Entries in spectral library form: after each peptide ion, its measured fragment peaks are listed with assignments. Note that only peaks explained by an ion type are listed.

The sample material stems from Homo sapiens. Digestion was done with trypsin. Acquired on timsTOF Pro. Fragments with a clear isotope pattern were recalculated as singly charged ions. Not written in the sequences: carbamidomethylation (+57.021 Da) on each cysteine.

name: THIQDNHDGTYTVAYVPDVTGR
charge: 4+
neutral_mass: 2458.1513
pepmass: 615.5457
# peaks
239.113, 141 b2; 333.186, 181 y3; 352.196, 325 b3; 432.255, 1461 y4; 475.222, 159 internal YVPD
480.253, 180 b4; 547.283, 1658 y5; 627.312, 193 y6-NH3; 644.337, 10000 y6; 743.405, 702 y7
906.464, 181 y8; 961.413, 257 b8; 977.508, 251 y9; 1018.436, 197 b9; 1101.473, 867 b10-H2O
1119.481, 880 b10; 1254.551, 757 a11; 1264.531, 798 b11-H2O; 1282.546, 1089 b11; 1355.594, 246 a12
1365.585, 4934 b12-H2O; 1383.597, 2554 b12; 1454.670, 555 a13; 1464.653, 1871 b13-H2O; 1482.665, 1233 b13
1553.706, 2208 b14; 1716.769, 143 b15
END
ID confidence: 99%